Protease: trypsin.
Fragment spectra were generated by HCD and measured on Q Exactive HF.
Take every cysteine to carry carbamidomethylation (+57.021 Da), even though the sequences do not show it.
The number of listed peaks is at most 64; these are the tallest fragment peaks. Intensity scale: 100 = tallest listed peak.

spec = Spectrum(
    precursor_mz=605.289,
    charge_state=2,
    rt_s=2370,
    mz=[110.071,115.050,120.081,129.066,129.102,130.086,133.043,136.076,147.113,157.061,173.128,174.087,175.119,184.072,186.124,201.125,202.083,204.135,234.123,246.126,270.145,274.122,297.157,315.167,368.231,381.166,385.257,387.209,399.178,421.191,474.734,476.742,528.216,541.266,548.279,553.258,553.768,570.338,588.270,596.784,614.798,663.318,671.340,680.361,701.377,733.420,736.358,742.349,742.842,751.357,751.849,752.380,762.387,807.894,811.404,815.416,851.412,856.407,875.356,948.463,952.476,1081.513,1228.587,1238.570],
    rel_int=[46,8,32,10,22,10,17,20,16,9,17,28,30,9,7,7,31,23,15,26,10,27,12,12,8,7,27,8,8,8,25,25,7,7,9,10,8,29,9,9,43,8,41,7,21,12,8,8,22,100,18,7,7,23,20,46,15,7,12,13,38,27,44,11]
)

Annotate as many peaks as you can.
147.11 is y1 +K | 204.14 is y2 +G | 680.36 is y6 | 811.40 is y7 +M | 948.46 is y8 +H | 474.73 is y8++ | 399.18 is b3 +NFH | 129.10 is y1-H2O | 130.09 is y1-NH3 | 186.12 is y2-H2O | 381.17 is b3-H2O | 875.36 is b7-H2O | 234.12 is a2 | 110.07 is H immonium | 120.08 is F immonium

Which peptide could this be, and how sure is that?
NFHMDFTIGK (confident, 99%)
Further peaks fit a co-eluting peptide: NSICIFEHNMGQPLR, charge 3, m/z 605.96; its peaks: 175.12 is y1 | 202.08 is b2 | 315.17 is b3 | 385.26 is y3 | 570.34 is y5 | 701.38 is y6 | 815.42 is y7 | 952.48 is y8 | 1228.59 is y10